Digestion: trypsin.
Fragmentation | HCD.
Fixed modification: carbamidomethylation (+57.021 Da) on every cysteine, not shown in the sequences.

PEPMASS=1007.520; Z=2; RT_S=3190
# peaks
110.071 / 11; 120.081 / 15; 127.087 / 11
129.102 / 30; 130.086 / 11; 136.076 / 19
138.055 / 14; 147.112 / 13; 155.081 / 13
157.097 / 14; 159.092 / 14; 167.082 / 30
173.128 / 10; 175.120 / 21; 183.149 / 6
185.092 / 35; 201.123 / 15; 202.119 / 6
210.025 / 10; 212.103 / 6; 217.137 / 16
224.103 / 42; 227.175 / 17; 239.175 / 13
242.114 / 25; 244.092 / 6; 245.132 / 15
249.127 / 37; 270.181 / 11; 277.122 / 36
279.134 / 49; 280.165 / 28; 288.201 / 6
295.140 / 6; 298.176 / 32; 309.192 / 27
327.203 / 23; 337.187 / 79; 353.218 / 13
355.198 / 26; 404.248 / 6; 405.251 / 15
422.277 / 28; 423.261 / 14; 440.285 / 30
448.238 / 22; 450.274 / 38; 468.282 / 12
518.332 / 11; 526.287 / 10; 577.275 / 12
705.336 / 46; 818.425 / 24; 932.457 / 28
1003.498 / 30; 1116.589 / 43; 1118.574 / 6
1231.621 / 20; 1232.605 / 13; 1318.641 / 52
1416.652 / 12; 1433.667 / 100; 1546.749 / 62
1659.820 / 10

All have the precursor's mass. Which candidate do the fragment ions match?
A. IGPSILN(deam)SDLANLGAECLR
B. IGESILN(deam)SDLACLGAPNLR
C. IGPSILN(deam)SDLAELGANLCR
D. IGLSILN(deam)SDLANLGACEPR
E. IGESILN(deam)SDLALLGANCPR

A: IGPSILN(deam)SDLANLGAECLR.

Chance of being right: 99%
Matched peaks: y(1) at 175.120 | y(2) at 288.201 | y(3) at 448.238 | y(4) at 577.275 | y(6) at 705.336 | y(7) at 818.425 | y(8) at 932.457 | y(9) at 1003.498 | y(10) at 1116.589 | y(11) at 1231.621 | y(12) at 1318.641 | y(13) at 1433.667 | y(14) at 1546.749 | y(15) at 1659.820 | b(4) at 355.198 | b(5) at 468.282 | y(13)-17 at 1416.652 | b(4)-18 at 337.187 | b(5)-18 at 450.274 | a(4) at 327.203 | a(5) at 440.285 | int GP-28 at 127.087 | int GP at 155.081 | int PS-28 at 157.097 | int PS-18 at 167.082 | int SI-28 at 173.128 | int PS at 185.092 | int SI at 201.123 | int GPS-18 at 224.103 | int IL at 227.175 | int GPS at 242.114 | int PSI-18 at 280.165 | int PSI at 298.176 | int PSILN(deam) at 526.287